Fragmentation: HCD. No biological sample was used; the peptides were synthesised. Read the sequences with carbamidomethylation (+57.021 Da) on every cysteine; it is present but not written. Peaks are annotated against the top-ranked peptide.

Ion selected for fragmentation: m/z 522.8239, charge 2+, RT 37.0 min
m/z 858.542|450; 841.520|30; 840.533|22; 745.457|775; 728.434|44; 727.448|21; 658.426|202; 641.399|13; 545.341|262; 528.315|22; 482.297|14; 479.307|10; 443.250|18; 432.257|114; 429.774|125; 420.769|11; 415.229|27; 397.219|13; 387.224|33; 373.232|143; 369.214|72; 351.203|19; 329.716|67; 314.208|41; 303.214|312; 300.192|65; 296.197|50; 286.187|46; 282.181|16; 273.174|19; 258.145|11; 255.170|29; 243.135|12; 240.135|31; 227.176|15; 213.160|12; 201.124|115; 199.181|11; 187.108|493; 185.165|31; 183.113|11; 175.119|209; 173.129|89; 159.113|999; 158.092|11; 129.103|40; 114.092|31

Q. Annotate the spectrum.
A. y1-17 158.092, a2 159.113, IS-28 internal 173.129, y1 175.119, IS-18 internal 183.113, VI-28 internal 185.165, b2 187.108, LL-28 internal 199.181, IS internal 201.124, VI internal 213.160, LL internal 227.176, EK-18 internal 240.135, LE internal 243.135, EK internal 258.145, y4^2+ 273.174, b3-18 282.181, y2-17 286.187, ISL-18 internal 296.197, b3 300.192, y2 303.214, ISL internal 314.208, y5^2+ 329.716, b4-18 369.214, y6^2+ 373.232, b4 387.224, y3-17 415.229, y7-18^2+ 420.769, y7^2+ 429.774, y3 432.257, SLLE internal 443.250, y8^2+ 479.307, b5-18 482.297, y4-17 528.315, y4 545.341, y5-17 641.399, y5 658.426, y6-18 727.448, y6-17 728.434, y6 745.457, y7-18 840.533, y7-17 841.520, y7 858.542

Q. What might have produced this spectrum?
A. SVISLLEKR
Probability correct: 99%

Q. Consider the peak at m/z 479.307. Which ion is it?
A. Peak m/z 479.307 -> y8^2+: the last 8 residues (VISLLEKR), charge 2+.

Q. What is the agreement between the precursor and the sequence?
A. The theoretical value, m/z 522.8242, yields a relative error of -0.6 ppm.

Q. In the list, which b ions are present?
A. b2, b3 and b4.

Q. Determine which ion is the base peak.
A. The ion a2 gives the peak at m/z 159.113; it corresponds to the first 2 residues (SV), charge 1+, minus CO.